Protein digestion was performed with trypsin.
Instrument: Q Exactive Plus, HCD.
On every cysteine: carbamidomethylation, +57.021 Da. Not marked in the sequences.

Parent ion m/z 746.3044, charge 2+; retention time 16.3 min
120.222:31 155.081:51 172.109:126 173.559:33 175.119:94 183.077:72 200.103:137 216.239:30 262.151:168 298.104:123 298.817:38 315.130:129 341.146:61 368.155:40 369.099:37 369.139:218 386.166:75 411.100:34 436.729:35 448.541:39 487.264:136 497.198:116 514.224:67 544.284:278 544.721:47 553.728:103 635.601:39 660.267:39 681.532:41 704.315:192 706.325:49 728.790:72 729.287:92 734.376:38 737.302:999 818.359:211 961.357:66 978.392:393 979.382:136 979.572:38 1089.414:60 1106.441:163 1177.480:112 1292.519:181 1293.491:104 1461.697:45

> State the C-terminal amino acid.
Arginine [R].

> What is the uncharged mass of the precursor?
1490.594 Da [(m/z − 1.00728) × 2].

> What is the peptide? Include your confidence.
1. QADAQCNCGPQSR: 0.99

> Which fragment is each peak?
- internal GP, 155.081
- a2, 172.109
- y1, 175.119
- b2-NH3, 183.077
- b2, 200.103
- y2, 262.151
- b3-NH3, 298.104
- b3, 315.130
- b4-H2O, 368.155
- b4-NH3, 369.139
- b4, 386.166
- y4, 487.264
- b5-NH3, 497.198
- b5, 514.224
- y5, 544.284
- y9-H2O(2+), 544.721
- y9(2+), 553.728
- y6, 704.315
- precursor-H2O(2+), 737.302
- y7, 818.359
- y8-NH3, 961.357
- y8, 978.392
- y9-NH3, 1089.414
- y9, 1106.441
- y10, 1177.480
- y11, 1292.519

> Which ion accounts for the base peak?
Peak m/z 737.302 -> precursor-H2O(2+): the whole peptide after loss of water.

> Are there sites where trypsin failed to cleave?
None present.